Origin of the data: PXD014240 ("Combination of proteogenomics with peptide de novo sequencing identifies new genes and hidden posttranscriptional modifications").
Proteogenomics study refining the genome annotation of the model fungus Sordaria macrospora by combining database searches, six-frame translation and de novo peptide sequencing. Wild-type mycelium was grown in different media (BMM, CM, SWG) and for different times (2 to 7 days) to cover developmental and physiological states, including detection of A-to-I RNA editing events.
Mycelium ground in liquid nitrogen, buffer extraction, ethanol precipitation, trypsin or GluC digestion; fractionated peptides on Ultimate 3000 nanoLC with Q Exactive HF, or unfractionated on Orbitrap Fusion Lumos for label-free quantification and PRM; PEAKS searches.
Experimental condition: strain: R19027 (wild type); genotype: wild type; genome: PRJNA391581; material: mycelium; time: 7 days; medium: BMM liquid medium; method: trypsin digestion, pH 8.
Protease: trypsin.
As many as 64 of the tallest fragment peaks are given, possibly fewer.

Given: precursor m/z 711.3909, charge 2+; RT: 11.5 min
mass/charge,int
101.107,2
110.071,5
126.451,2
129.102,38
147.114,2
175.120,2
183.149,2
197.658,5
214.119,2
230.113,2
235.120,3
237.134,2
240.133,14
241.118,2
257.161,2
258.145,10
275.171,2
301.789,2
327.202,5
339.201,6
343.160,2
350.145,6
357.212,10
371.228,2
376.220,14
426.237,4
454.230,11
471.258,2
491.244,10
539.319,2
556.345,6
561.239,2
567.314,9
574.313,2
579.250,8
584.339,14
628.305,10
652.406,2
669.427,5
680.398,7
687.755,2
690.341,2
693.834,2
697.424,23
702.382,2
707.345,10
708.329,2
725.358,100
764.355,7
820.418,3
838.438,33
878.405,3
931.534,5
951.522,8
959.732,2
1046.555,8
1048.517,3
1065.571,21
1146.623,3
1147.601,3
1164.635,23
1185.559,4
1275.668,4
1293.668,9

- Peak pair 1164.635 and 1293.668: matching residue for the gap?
  The observed gap, 129.033, agrees with the residue mass of glutamate (E), 129.043.

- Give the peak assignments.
  147.114: y1 +K, 275.171: y2 +Q, 376.220: y3 +T, 491.244: y4 +D, 628.305: y5 +H, 725.358: y6 +P, 838.438: y7 +L, 951.522: y8 +I, 1065.571: y9 +N, 1164.635: y10 +V, 1293.668: y11 +E, 258.145: b2 +KE, 357.212: b3 +V, 471.258: b4 +N, 584.339: b5 +I, 697.424: b6 +L, 931.534: b8 +PH, 1046.555: b9 +D, 1147.601: b10 +T, 574.313: b10++, 1275.668: b11 +Q, 129.102: y1-H2O, 257.161: y2-H2O, 707.345: y6-H2O, 708.329: y6-NH3, 1146.623: y10-H2O, 240.133: b2-H2O, 241.118: b2-NH3, 339.201: b3-H2O, 454.230: b4-NH3, 567.314: b5-NH3, 680.398: b6-NH3, 101.107: a1, 556.345: a5, 669.427: a6, 702.382: parent-H2O++, 214.119: internal VN, 230.113: internal TQ, 235.120: internal PH, 327.202: internal VNI, 343.160: internal EVN, 350.145: internal PHD, 579.250: internal PHDTQ, 110.071: immonium H

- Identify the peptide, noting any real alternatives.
  1) KEVNILPHDTQK, almost certain

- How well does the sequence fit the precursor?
  Calc. m/z 711.3910, error -0.1 ppm.